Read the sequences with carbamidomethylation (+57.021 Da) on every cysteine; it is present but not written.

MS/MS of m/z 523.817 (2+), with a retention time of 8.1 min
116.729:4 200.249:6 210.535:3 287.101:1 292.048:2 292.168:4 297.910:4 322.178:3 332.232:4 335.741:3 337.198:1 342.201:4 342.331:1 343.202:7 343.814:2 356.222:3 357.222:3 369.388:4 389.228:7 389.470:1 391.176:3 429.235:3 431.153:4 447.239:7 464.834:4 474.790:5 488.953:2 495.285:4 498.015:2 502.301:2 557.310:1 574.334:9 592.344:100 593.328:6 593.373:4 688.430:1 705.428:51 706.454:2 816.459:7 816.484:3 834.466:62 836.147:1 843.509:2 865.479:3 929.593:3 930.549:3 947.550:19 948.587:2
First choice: VLEIPYKGK, probability 99%
PTMs: none
Elemental formula: C50H83N11O13
Calculated monoisotopic mass: 1045.6172 Da
Matched intensity: 66%
Precursor neutral mass: 1045.619 Da
Order not shown by the fragments: G8-K9
Interpreted peaks: 332.23 = y3, 342.20 = b3, 495.29 = y4, 502.30 = internal IPYK, 592.34 = y5, 705.43 = y6, 816.46 = y7-H2O, 834.47 = y7, 843.51 = b7, 947.55 = y8

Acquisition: In terms of species, the sample is from Homo sapiens. Enzyme: trypsin. Measured on timsTOF Pro (CID).